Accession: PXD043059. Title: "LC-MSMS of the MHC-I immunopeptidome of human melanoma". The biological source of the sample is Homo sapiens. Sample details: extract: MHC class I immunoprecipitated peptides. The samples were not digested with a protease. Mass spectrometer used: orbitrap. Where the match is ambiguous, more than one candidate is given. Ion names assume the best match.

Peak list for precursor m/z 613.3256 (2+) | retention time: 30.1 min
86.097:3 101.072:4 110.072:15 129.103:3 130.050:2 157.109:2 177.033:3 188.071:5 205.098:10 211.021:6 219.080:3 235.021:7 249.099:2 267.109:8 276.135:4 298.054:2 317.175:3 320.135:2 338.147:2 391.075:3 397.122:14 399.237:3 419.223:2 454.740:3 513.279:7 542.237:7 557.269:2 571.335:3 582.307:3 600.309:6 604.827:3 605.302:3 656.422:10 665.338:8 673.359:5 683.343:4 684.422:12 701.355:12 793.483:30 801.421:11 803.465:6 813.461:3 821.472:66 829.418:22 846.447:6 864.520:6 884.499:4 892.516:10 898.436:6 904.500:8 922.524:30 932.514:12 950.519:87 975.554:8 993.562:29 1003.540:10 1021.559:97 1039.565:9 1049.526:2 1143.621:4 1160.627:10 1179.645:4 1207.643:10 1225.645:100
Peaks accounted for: 205.098 y1, 276.135 y2, 542.237 y4, 571.335 b5, 684.422 b6, 821.472 b7, 950.519 b8, 1021.559 b9, 803.465 b7-H2O, 932.514 b8-H2O, 1003.540 b9-H2O, 656.422 a6, 793.483 a7, 922.524 a8, 993.562 a9, 1225.645 precursor, 249.099 int HE-H2O, 267.109 int HE, 320.135 int HEA-H2O, 338.147 int HEA, 86.097 immonium L/I, 101.072 immonium Q, 110.072 immonium H
Best candidate: RQKASIHEAW
How sure: likely
Competing matches: RQKASLHEAW - long shot
Leucine and isoleucine cannot be told apart here.